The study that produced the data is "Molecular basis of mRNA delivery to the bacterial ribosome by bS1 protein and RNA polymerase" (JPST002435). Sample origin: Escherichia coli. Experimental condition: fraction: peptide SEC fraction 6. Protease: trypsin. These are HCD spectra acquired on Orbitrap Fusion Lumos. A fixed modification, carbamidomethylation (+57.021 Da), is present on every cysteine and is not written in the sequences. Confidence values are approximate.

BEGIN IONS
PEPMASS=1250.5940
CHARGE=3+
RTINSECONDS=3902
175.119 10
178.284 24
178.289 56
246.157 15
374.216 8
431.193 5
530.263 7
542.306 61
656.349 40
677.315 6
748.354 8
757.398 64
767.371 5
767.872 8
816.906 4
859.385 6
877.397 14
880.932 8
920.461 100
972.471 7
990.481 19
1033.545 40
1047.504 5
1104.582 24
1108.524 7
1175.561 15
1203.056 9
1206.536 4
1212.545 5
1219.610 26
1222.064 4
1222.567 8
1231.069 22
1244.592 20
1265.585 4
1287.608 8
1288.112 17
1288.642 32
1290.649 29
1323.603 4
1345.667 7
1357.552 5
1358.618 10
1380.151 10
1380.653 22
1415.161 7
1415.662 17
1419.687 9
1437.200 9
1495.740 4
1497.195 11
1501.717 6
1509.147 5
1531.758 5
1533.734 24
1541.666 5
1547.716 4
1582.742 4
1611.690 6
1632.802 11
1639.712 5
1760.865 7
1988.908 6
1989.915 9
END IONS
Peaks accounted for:
  175.119 y1
  246.157 y2
  374.216 y3
  431.193 b4-H2O
  530.263 b5-H2O
  542.306 y5
  656.349 y6
  677.315 b6
  748.354 b7
  757.398 y7
  767.371 y14++
  767.872 y14++ M+1
  816.906 y15++
  859.385 b8-H2O
  877.397 b8
  880.932 y16++
  920.461 y8
  972.471 b9-H2O
  990.481 b9
  1033.545 y9
  1047.504 b10
  1104.582 y10
  1175.561 b11
  1219.610 y11
  1222.064 y23-H2O++
  1222.567 y23-H2O++ M+1
  1231.069 y23++
  1244.592 precursor-NH3+++
  1287.608 y24++
  1288.112 y24++ M+1
  1288.642 b12
  1290.649 y12
  1345.667 b13
  1380.151 y26++
  1380.653 y26++ M+1
  1419.687 y13
  1533.734 y14
  1632.802 y15
  1760.865 y16
  1988.908 b19
  1989.915 b19 M+1
Peptide call: FDVSVEAELGQLGGQEDDVQVNEADALYTNPAQAR with an M+1 precursor
Match probability: 0.90
Modified residues: none
Share of listed intensity explained: 78%
Organism: Escherichia coli
Precursor neutral mass: 3748.760 Da (M+1 peak)